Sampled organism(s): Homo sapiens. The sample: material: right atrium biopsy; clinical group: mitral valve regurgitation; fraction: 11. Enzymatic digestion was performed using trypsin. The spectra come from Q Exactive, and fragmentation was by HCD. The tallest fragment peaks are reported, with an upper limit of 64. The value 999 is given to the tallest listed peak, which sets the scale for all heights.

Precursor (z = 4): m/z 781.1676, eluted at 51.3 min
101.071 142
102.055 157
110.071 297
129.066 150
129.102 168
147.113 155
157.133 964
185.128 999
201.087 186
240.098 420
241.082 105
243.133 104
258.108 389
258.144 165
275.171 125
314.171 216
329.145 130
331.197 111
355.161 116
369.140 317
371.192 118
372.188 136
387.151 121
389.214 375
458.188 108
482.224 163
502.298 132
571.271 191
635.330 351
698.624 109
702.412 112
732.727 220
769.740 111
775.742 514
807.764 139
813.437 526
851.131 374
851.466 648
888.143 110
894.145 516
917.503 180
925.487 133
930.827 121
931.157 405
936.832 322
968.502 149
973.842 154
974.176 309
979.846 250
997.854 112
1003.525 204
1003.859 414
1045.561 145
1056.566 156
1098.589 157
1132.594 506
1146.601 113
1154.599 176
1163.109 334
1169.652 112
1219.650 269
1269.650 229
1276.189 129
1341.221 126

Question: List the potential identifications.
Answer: LAEQELIETSERVQLLHSQNTSLINQK
Confidence: 99%
Could also be: none

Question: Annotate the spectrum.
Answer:
101.071,imm. Q
102.055,imm. E
110.071,imm. H
129.102,y1-H2O
147.113,y1
157.133,a2
185.128,b2
201.087,AE internal
240.098,EQ-H2O internal
243.133,EL internal
258.108,EQ internal
258.144,y2-NH3
275.171,y2
314.171,b3
329.145,AEQ internal
369.140,EQE-H2O internal
371.192,QEL internal
372.188,y3-NH3
387.151,EQE internal
389.214,y3
458.188,AEQE internal
502.298,y4
571.271,b5
635.330,y11^2
702.412,y6
732.727,y19^3
775.742,y20^3
813.437,y21^3
851.131,y22^3
851.466,y22^3 M+1
894.145,y23^3
917.503,y8
936.832,y24^3
979.846,y25^3
1003.525,y26^3
1003.859,y26^3 M+1
1045.561,y9
1098.589,y19^2
1132.594,y10
1154.599,y20-NH3^2
1163.109,y20^2
1219.650,y21^2
1269.650,y11
1276.189,y22^2

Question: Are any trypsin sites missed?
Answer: After R12; 1 in total.

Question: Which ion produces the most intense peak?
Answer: m/z 185.128 represents b2, namely the first 2 residues (LA), charge 1+.

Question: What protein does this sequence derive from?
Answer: Myosin-6 (MYH6, P13533), residues 1703 to 1729; it is shared, with other genes numbering 1.

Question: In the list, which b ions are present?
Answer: b2, b3 and b5.